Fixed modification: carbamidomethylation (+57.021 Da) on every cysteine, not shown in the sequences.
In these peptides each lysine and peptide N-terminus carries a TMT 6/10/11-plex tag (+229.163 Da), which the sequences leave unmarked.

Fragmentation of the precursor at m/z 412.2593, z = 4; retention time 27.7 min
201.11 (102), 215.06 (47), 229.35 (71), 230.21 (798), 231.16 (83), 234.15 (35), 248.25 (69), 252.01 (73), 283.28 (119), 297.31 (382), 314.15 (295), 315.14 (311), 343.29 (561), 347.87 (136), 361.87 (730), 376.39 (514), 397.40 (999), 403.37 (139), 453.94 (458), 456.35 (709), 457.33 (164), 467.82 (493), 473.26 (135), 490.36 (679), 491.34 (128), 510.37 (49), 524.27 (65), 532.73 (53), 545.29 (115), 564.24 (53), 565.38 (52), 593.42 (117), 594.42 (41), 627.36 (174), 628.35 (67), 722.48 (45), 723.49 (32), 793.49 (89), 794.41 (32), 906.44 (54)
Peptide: LLHEALLHNK
Match confidence: 0.99
Other candidates: none
Elemental formula: C70[13C]8H130N18[15N]2O18
Calculated mass: 1645.0081 Da
Error: -0.0 ppm
Bonds covered: 9 of 9
Fragment assignments: b3 2+ (297.31); y3 2+ (314.15); a1 (315.14); b1 (343.29); b4 2+ (361.87); y1 (376.39); b5 2+ (397.40); b6 2+ (453.94); b2 (456.35); b2 isotope (457.33); y2-NH3 (473.26); y2 (490.36); y2 isotope (491.34); b7 2+ (510.37); b3 (593.42); b3 isotope (594.42); y3 (627.36); y3 isotope (628.35); b5 (793.49); b5 isotope (794.41); b6 (906.44)

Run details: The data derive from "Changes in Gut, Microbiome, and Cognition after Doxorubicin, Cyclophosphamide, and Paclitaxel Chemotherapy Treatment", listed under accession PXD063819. Sample from Mus musculus. The proteins underwent trypsin digestion. Instrument | Orbitrap Eclipse. Fragment tolerance: 0.5 m/z.